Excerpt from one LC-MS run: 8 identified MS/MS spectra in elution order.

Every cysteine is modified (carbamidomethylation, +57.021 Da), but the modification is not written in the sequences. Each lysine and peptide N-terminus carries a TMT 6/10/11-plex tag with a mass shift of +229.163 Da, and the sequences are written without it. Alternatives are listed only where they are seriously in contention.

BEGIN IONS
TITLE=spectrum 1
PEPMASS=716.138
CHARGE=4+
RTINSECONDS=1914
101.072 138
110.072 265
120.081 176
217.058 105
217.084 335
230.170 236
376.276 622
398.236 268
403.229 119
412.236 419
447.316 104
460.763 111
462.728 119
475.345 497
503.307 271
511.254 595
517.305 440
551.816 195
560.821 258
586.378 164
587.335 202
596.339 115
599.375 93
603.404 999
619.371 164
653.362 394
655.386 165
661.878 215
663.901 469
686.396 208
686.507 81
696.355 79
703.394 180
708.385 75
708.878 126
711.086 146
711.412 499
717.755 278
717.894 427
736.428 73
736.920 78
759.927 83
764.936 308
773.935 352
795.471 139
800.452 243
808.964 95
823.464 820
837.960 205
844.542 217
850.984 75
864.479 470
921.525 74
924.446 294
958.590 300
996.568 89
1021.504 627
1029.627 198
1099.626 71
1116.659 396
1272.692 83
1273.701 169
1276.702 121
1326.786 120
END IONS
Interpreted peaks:
* 101.072 = imm. Q
* 110.072 = imm. H
* 120.081 = imm. F
* 230.170 = whole tag
* 462.728 = y7(2+)
* 511.254 = y8(2+)
* 619.371 = b7(2+)
* 686.507 = b2
* 696.355 = y5
* 736.428 = b9(2+)
* 764.936 = b10(2+)
* 800.452 = b11(2+)
* 864.479 = b12(2+)
* 924.446 = y7
* 1021.504 = y8
Best candidate: KVPPQNDSFGAQLPPMHQQQR
Confidence: very likely
PTMs: only the fixed ones
From protein: Far upstream element-binding protein 1 (Fubp1, Q32PX7)
Organism: Rattus norvegicus
Order taken from the database: K1-V2, P3-D7, S8-F9, P15-M16, H17-R21
Probable co-eluting peptide: LQQSHPLSANQIQVK [z=3] - y1 376.276, y2 475.345, b3 599.375, y3 603.404, b5 823.464, y6 958.590, y7 1029.627, y8 1116.659

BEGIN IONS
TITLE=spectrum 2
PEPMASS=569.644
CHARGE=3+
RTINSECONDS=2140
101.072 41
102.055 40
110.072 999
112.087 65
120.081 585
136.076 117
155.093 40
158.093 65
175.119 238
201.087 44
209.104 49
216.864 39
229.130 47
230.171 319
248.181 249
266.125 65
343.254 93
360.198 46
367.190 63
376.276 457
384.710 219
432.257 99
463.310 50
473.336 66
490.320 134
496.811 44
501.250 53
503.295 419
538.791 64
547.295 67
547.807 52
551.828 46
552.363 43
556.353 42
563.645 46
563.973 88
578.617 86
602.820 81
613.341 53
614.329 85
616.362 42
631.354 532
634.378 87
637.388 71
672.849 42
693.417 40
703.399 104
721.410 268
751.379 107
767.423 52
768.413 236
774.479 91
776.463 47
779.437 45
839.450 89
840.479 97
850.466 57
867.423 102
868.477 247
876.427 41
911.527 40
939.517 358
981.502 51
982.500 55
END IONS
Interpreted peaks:
* 101.072 = imm. Q
* 110.072 = imm. H
* 112.087 = imm. R-17
* 120.081 = imm. F
* 158.093 = y1-17
* 175.119 = y1
* 209.104 = int AH
* 229.130 = y2-17
* 230.171 = whole tag
* 266.125 = int HQ
* 343.254 = b1
* 384.710 = y7(2+)
* 432.257 = y4
* 490.320 = b2
* 503.295 = y5
* 538.791 = b8(2+)
* 563.645 = p-18(3+)
* 563.973 = p-17(3+)
* 602.820 = b9(2+)
* 613.341 = y6-18
* 614.329 = y6-17
* 616.362 = b4-18
* 631.354 = y6
* 634.378 = b4
* 672.849 = b11-18(2+)
* 693.417 = a5
* 703.399 = b5-18
* 721.410 = b5
* 751.379 = y7-17
* 768.413 = y7
* 839.450 = y8
* 840.479 = a6
* 850.466 = b6-18
* 868.477 = b6
* 911.527 = a7
* 939.517 = b7
Best candidate: LFGSSFAHQASVAR
Confidence: near certain
PTMs: only the fixed ones
From protein: Tripeptidyl-peptidase 1 (Tpp1, Q9EQV6)
Organism: Rattus norvegicus
Order taken from the database: G3-S4, S11-A13

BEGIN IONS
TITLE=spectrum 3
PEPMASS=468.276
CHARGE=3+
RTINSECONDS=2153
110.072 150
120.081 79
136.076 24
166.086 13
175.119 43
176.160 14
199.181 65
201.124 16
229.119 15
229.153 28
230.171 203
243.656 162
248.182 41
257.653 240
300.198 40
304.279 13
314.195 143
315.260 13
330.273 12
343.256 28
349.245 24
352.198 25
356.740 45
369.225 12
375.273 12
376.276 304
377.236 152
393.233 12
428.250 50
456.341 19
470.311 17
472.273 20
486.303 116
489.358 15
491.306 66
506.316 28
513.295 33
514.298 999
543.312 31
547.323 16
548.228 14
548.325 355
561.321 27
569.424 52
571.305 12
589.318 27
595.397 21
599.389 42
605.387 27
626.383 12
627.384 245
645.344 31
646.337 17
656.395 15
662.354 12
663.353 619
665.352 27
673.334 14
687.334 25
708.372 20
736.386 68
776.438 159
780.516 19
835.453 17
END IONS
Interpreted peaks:
* 110.072 = imm. H
* 120.081 = imm. F
* 201.124 = int ID-28
* 229.119 = int ID
* 230.171 = whole tag
* 257.653 = b2(2+)
* 314.195 = b3(2+)
* 349.245 = a1
* 376.276 = y1
* 377.236 = b1
* 428.250 = b5(2+)
* 486.303 = a2
* 491.306 = y2
* 514.298 = b2
* 548.325 = y3
* 599.389 = a3
* 627.384 = b3
* 645.344 = y4-18
* 663.353 = y4
* 776.438 = y5
Best candidate: FHLIDGDK
Confidence: near certain
PTMs: only the fixed ones
From protein: Phosphoacetylglucosamine mutase (Pgm3, A6I1U8)
Organism: Rattus norvegicus
Order taken from the database: none

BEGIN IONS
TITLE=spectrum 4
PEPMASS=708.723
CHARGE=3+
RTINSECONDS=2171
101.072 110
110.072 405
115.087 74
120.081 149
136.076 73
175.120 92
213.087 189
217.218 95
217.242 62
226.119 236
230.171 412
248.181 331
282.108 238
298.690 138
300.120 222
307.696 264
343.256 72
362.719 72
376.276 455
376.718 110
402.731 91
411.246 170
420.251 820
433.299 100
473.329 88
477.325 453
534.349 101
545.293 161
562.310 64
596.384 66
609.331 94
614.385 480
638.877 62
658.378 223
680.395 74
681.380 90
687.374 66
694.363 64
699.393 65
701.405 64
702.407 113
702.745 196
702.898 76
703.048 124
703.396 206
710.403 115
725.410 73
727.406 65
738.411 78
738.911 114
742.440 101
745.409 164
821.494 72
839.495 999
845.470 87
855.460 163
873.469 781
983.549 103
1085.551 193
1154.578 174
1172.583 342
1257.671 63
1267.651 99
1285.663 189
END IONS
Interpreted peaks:
* 101.072 = imm. Q
* 110.072 = imm. H
* 213.087 = int PD
* 226.119 = int QP
* 230.171 = whole tag
* 282.108 = int PDS-18
* 298.690 = y3-18(2+)
* 300.120 = int PDS
* 307.696 = y3(2+)
* 362.719 = y4-18(2+)
* 376.276 = y1
* 411.246 = y5-18(2+)
* 420.251 = y5(2+)
* 477.325 = y2
* 545.293 = b2
* 614.385 = y3
* 658.378 = b3
* 681.380 = y10-18(2+)
* 703.048 = p-17(3+)
* 725.410 = y4-17
* 727.406 = b4-18
* 742.440 = y4
* 745.409 = b4
* 839.495 = y5
* 845.470 = a5
* 855.460 = b5-18
* 873.469 = b5
* 1085.551 = b7
* 1154.578 = b8-18
* 1172.583 = b8
* 1257.671 = a9
* 1267.651 = b9-18
* 1285.663 = b9
Best candidate: WELSQPDSIPQHTK
Confidence: near certain
PTMs: only the fixed ones
From protein: Neurofibromin (Nf1, P97526)
Organism: Rattus norvegicus
Order taken from the database: W1-E2, P6-D7

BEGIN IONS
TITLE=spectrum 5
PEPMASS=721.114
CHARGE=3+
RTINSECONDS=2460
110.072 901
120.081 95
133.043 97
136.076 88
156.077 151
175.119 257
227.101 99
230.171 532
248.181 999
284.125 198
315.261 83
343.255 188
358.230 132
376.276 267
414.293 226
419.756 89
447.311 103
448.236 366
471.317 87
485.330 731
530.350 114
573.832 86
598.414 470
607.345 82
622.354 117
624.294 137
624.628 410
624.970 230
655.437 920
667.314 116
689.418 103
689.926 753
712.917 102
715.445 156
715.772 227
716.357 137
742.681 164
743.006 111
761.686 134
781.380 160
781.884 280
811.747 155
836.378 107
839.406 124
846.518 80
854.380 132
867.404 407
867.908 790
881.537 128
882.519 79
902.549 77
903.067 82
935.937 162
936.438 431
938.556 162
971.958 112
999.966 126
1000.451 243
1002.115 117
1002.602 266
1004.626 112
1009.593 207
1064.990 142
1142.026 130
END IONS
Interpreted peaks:
* 230.171 = whole tag
* 358.230 = b1
* 376.276 = y1
* 471.317 = b2
* 530.350 = a3
* 689.418 = y8(2+)
* 715.445 = p-17(3+)
* 902.549 = y12(2+)
Best candidate: QISILESVNTNKK
Confidence: very likely
PTMs: only the fixed ones
Order taken from the database: S3-L5, E6-K12

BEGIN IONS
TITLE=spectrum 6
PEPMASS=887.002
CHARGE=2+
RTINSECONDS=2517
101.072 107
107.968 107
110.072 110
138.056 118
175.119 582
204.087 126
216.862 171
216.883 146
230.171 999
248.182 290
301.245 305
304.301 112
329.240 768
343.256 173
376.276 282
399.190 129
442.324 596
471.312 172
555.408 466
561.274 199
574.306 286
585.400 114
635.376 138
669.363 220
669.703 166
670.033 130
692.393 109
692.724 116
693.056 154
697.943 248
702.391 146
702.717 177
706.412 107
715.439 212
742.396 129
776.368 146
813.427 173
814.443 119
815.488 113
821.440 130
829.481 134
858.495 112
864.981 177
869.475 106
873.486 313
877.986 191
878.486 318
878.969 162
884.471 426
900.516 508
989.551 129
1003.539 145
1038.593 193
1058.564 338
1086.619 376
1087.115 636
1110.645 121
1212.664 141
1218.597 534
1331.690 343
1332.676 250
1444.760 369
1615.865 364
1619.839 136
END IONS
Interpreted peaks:
* 101.072 = imm. Q
* 175.119 = y1
* 230.171 = whole tag
* 301.245 = a1
* 329.240 = b1
* 442.324 = b2
* 555.408 = b3
* 715.439 = b4
* 829.481 = b6
* 873.486 = y8
* 877.986 = p-18(2+)
* 878.486 = p-17(2+)
* 900.516 = b7
* 1058.564 = y11
* 1110.645 = b9
* 1218.597 = y12
* 1331.690 = y13
* 1444.760 = y14
Best candidate: VLLCGGAPLSATTQR
Confidence: near certain
PTMs: only the fixed ones
From protein: Fatty acid CoA ligase Acsl3 (Acsl3, Q63151)
Organism: Rattus norvegicus
Order taken from the database: P8-L9, S10-Q14

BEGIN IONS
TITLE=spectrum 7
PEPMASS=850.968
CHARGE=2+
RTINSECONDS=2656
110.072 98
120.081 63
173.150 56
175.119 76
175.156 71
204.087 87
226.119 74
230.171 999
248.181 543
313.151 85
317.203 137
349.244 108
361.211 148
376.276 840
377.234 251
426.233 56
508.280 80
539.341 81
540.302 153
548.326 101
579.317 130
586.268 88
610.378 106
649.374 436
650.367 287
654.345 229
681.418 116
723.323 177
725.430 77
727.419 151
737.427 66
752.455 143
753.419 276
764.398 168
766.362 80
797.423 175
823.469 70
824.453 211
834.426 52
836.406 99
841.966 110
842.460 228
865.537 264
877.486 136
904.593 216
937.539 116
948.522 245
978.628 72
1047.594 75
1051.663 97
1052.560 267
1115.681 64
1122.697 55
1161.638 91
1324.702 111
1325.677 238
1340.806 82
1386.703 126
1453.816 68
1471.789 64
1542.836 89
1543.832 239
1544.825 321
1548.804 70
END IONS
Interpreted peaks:
* 120.081 = imm. F
* 230.171 = whole tag
* 349.244 = a1
* 376.276 = y1
* 377.234 = b1
* 540.302 = b2
* 548.326 = y3
* 649.374 = y4
* 654.345 = b3
* 753.419 = b4
* 764.398 = y5
* 824.453 = b5
* 841.966 = p-18(2+)
* 842.460 = p-17(2+)
* 877.486 = y6
* 937.539 = b6
* 948.522 = y7
* 1047.594 = y8
* 1052.560 = b7
* 1161.638 = y9
* 1324.702 = y10
* 1325.677 = b10
Best candidate: FYNVALDTGDK
Confidence: near certain
PTMs: only the fixed ones
From protein: Cysteine sulfinic acid decarboxylase (Csad, Q64611)
Organism: Rattus norvegicus
Order taken from the database: G9-D10

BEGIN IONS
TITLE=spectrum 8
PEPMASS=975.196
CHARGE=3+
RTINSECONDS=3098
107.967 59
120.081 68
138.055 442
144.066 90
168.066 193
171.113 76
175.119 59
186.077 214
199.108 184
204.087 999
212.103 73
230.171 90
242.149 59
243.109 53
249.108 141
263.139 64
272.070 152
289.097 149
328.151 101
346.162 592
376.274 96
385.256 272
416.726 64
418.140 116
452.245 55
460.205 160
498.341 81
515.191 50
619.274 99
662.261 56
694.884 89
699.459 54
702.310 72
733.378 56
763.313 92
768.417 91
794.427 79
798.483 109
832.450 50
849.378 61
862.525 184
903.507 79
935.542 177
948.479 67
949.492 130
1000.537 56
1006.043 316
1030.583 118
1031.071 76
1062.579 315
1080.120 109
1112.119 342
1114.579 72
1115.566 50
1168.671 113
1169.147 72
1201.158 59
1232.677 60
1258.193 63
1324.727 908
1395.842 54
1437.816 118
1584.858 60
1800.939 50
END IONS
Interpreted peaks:
* 120.081 = imm. F
* 230.171 = whole tag
* 249.108 = y2
* 328.151 = y3-18
* 346.162 = y3
* 460.205 = y4
* 733.378 = b4
* 794.427 = b10(2+)
* 832.450 = b5
* 949.492 = b12(2+)
* 1000.537 = b7
* 1006.043 = b13(2+)
* 1062.579 = b14(2+)
* 1112.119 = b15(2+)
* 1115.566 = b8
* 1168.671 = b16(2+)
* 1232.677 = b17(2+)
Best candidate: NEIM(ox)VAPDKDYFLIVIQNPTE
Confidence: near certain
PTMs: oxidation on M4
Order taken from the database: N1-M4, A6-P7, K9-D10, Y11-F12, T20-E21

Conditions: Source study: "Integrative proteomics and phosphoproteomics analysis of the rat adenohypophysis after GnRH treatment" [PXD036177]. Sample organism: Rattus norvegicus. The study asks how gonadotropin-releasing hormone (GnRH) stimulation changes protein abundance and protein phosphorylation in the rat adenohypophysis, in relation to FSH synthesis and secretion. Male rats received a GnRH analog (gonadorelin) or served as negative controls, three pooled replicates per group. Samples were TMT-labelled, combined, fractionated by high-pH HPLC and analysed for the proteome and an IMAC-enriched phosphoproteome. Experimental condition: material: adenohypophysis; multiplexed conditions: negative control and GnRH (gonadorelin) treated. The protease here was trypsin. Instrument: Q Exactive HF (fragmentation by HCD).